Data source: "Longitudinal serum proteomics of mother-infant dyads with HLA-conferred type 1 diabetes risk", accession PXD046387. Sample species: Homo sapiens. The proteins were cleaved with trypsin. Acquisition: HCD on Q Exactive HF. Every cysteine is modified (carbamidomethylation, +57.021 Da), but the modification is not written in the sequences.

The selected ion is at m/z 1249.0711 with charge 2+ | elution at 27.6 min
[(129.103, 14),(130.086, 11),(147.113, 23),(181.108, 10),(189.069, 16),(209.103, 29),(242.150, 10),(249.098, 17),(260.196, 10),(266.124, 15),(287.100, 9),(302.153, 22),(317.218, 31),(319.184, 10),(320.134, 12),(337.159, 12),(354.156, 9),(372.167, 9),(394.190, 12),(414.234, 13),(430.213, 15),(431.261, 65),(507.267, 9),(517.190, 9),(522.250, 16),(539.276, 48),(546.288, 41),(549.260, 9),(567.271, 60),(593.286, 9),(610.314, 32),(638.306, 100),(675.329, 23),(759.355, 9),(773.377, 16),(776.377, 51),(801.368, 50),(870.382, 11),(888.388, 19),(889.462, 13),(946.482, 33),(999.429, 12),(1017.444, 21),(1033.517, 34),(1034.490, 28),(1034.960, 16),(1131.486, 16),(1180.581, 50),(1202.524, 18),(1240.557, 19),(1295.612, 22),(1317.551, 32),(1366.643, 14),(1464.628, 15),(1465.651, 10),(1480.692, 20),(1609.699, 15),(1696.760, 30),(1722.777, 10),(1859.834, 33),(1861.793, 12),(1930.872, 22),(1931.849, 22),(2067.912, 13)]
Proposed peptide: MGIQHAYSENADFSGLTEDNGLK
Confidence: 99%
Mods: none | Monoisotopic mass: 2496.1227 Da | Error: +2.0 ppm | Matched intensity: 83% | Bonds covered: 20 of 22
Interpreted peaks: y1 +K = 147.113 | y2 +L = 260.196 | y3 +G = 317.218 | y4 +N = 431.261 | y5 +D = 546.288 | y6 +E = 675.329 | y7 +T = 776.377 | y8 +L = 889.462 | y9 +G = 946.482 | y10 +S = 1033.517 | y11 +F = 1180.581 | y12 +D = 1295.612 | y13 +A = 1366.643 | y14 +N = 1480.692 | y16 +SE = 1696.760 | y17 +Y = 1859.834 | y18 +A = 1930.872 | y19 +H = 2067.912 | b2 +MG = 189.069 | b3 +I = 302.153 | b4 +Q = 430.213 | b5 +H = 567.271 | b6 +A = 638.306 | b7 +Y = 801.368 | b9 +SE = 1017.444 | b10 +N = 1131.486 | b11 +A = 1202.524 | b12 +D = 1317.551 | b13 +F = 1464.628 | y1-H2O = 129.103 | y1-NH3 = 130.086 | y4-NH3 = 414.234 | y7-NH3 = 759.355 | b5-H2O = 549.260 | b9-H2O = 999.429 | a5 = 539.276 | a6 = 610.314 | a7 = 773.377 | precursor-NH3++ = 1240.557 | HA-CO internal = 181.108 | HA internal = 209.103 | IQ internal = 242.150 | QH internal = 266.124 | DNG internal = 287.100 | QHA internal = 337.159 | HAY internal = 372.167